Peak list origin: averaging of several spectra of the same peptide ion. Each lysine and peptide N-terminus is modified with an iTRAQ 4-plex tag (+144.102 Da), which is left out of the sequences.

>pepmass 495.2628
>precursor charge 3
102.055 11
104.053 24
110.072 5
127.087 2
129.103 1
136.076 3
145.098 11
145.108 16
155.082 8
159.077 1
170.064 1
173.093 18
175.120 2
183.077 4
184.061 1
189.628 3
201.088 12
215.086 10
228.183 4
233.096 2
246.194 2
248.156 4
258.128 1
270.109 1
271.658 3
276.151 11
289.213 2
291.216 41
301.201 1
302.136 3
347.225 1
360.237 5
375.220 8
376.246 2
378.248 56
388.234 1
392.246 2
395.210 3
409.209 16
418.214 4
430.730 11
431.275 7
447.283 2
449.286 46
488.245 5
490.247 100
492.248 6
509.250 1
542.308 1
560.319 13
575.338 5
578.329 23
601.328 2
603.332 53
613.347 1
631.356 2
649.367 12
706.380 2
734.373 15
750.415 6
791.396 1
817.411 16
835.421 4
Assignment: MVDIMTAEASK, 99%
Modifications: only the fixed ones; Molecular formula: C57[13C]6H110N14[15N]2O20S2; Calculated monoisotopic mass: 1482.7666 Da; Intensity explained: 86%; Backbone bonds with an ion: 10 of 10; From protein: Small ribosomal subunit protein eS1 (RPS3A, O97313); Protein positions: 168-178; Species: Plasmodium falciparum; Order taken from the database: none
Ion assignments: y1+ (291.216) | y2+ (378.248) | y2++ (189.628) | y3+ (449.286) | y4+ (578.329) | y5+ (649.367) | y6+ (750.415) | b1+ (276.151) | b2+ (375.220) | b3+ (490.247) | b4+ (603.332) | b5+ (734.373) | b6+ (835.421) | y2-H2O+ (360.237) | y3-H2O+ (431.275) | y4-H2O+ (560.319) | y5-H2O+ (631.356) | b6-H2O+ (817.411) | a1+ (248.156) | a2+ (347.225) | a4+ (575.338) | a5+ (706.380) | internal TA-CO (145.098) | internal TA-H2O (155.082) | internal AS (159.077) | internal TA (173.093) | internal AE-H2O (183.077) | internal AE (201.088) | internal MT-H2O (215.086) | internal MT (233.096) | internal TAE (302.136) | imm(E) (102.055) | imm(M) (104.053) | whole tag (145.108)

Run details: The sample under study is from Plasmodium falciparum. Fragmentation technique: HCD.